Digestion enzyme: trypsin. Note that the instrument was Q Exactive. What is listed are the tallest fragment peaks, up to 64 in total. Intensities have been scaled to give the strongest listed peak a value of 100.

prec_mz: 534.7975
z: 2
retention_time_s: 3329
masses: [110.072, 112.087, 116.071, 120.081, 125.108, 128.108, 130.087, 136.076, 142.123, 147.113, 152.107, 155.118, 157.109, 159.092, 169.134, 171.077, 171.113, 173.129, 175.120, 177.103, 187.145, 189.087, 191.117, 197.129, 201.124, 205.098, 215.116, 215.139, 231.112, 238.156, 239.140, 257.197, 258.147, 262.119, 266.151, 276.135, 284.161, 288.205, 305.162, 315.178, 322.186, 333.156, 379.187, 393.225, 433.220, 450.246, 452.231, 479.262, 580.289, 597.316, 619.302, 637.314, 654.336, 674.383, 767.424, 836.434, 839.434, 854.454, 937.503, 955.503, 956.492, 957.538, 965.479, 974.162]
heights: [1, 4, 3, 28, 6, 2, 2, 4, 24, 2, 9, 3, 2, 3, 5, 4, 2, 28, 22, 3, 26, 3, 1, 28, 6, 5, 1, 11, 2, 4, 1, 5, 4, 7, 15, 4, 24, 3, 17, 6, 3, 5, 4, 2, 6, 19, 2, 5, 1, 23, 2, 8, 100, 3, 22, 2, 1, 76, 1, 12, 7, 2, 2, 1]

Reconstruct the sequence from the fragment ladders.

The precursor at m/z 534.7975 with charge 2+ has a neutral mass of 1067.580 Da.

The y ladder begins at 19.018 (water plus a proton) and is read from the C-terminus:
y1 175.120: +156.102 = R
y2 322.186: +147.066 = F
y3 393.225: +71.039 = A
y4 450.246: +57.021 = G
y5 597.316: +147.070 = F
y6 654.336: +57.020 = G
y7 767.424: +113.088 = L/I
y8 854.454: +87.030 = S
y9 955.503: +101.049 = T
Spacing between the final y ion and MH+: 113.08 = L/I

Matched to LTSIGFGAFR, 1067.576 Da calc. The steps do not tell L from I, so the letters chosen there are not shown by the ladders.

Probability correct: 0.99
Identified fragments: imm R-NH3 at 112.087 | imm F at 120.081 | y1-H2O+ at 157.109 | int TS-H2O at 171.077 | int IG at 171.113 | int SI-CO at 173.129 | y1+ at 175.120 | int GF-CO at 177.103 | a2+ at 187.145 | int TS at 189.087 | b2-H2O+ at 197.129 | int SI at 201.124 | int GF at 205.098 | b2+ at 215.139 | int SIG at 258.147 | int GFG at 262.119 | int FGA at 276.135 | b3-H2O+ at 284.161 | y2-NH3+ at 305.162 | y2+ at 322.186 | int GFGA at 333.156 | y3+ at 393.225 | y4-NH3+ at 433.220 | y4+ at 450.246 | y5-NH3+ at 580.289 | y5+ at 597.316 | y6-NH3+ at 637.314 | y6+ at 654.336 | y7+ at 767.424 | y8+ at 854.454 | y9+ at 955.503